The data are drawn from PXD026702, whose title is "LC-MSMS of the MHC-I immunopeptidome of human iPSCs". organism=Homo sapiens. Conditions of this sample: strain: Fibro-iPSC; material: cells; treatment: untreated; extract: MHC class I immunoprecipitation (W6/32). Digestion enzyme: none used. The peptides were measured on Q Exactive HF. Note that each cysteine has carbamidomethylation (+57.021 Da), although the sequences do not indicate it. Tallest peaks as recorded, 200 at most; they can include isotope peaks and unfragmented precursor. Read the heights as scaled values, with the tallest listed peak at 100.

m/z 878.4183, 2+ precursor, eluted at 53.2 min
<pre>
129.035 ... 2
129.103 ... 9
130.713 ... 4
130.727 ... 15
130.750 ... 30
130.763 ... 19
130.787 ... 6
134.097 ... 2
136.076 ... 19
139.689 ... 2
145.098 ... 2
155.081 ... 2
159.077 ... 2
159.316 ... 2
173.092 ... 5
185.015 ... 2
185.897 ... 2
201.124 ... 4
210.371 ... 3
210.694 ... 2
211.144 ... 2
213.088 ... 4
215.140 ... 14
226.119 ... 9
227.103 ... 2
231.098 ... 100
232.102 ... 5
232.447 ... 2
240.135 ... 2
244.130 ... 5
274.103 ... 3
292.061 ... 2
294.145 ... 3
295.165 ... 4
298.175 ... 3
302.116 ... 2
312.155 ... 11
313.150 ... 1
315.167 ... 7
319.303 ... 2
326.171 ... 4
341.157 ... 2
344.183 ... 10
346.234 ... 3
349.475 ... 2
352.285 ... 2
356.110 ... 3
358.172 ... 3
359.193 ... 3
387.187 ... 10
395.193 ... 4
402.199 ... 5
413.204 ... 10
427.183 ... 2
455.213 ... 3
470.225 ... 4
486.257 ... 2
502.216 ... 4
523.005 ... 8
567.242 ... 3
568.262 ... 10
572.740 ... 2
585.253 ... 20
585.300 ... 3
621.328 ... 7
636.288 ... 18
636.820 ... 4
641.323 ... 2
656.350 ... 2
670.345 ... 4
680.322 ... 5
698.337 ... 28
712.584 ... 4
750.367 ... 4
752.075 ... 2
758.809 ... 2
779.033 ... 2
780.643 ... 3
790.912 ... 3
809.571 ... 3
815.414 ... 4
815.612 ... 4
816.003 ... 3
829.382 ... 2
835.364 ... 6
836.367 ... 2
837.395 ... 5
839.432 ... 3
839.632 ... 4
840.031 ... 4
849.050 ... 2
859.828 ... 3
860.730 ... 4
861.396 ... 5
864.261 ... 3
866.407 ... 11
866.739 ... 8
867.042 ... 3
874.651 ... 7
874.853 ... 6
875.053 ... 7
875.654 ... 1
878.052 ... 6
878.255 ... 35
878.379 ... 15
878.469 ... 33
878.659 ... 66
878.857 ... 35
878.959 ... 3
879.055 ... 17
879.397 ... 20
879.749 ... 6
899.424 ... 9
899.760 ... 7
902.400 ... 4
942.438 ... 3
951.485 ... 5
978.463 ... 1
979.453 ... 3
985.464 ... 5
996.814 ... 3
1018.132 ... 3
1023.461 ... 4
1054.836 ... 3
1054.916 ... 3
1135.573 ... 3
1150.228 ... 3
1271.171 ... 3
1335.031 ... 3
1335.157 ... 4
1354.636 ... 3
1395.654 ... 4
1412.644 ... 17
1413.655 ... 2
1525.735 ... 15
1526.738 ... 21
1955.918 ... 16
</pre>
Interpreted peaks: 136.076 -> Imm-Y; 145.098 -> a2; 155.081 -> b2-H2O; 173.092 -> b2; 213.088 -> y2-H2O; 226.119 -> b3-H2O; 231.098 -> y2; 232.102 -> y2 isotope; 244.130 -> b3; 315.167 -> b4; 326.171 -> y3-H2O; 344.183 -> y3; 402.199 -> b5; 455.213 -> y4-H2O; 636.288 -> y5; 1354.636 -> y12; 1412.644 -> b14; 1413.655 -> b14 isotope; 1525.735 -> b15; 1526.738 -> b15 isotope
Putative peptide: ATAASSSSLEKSYELPD (good, 90%)
Modifications: none
Precursor error: +0.6 ppm
Share of listed intensity explained: 25%